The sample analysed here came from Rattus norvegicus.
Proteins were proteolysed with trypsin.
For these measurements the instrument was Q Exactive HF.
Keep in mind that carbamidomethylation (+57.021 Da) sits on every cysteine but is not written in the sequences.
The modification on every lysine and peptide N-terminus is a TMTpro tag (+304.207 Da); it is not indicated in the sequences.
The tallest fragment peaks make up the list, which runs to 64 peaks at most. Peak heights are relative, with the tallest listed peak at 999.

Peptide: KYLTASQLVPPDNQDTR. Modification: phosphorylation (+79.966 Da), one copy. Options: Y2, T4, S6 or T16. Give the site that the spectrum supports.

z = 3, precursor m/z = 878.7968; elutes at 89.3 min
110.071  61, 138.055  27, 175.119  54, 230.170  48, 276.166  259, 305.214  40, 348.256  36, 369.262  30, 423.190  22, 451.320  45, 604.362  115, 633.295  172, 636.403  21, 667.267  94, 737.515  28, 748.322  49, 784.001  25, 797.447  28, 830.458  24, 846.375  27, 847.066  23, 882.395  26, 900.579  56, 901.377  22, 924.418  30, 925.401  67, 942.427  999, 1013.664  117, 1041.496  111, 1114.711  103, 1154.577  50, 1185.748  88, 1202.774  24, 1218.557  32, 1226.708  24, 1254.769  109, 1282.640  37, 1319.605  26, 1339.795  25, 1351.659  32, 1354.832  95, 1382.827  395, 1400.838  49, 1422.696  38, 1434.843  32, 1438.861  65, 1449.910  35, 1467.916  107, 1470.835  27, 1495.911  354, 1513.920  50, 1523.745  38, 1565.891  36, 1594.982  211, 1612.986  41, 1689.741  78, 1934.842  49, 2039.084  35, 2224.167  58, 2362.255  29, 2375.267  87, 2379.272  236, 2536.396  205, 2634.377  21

The location is S6: KYLTAS[Phospho]QLVPPDNQDTR. Evidence: b4 at 1114.711 and b5 at 1185.748. Fits S6. Does not fit T4. b3 at 1013.664, b4 at 1114.711 and b5 at 1185.748 will fit S6 but will not fit Y2. With the modification on S6 there is a fit to y2 at 276.166, y5 at 633.295 and y8 at 942.427; with it on T16 there is not.

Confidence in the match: 99%
Peak assignments:
942.43 → y8
1382.83 → b7-98
1495.91 → b8-98
276.17 → y2
1594.98 → b9-98
633.30 → y5
1013.66 → b3
1041.50 → y9
1254.77 → b6-98
1114.71 → b4
667.27 → internal-PPDNQD
1185.75 → b5
925.40 → y8-17
900.58 → b2
175.12 → y1
1154.58 → y10
748.32 → y6
305.21 → intact tag
1422.70 → y13-98
1523.75 → y14-98
1282.64 → y11
1351.66 → y12-98
369.26 → b1^2
924.42 → y8-18
797.45 → b8^2
737.52 → b1
423.19 → y7^2
2634.38 → precursor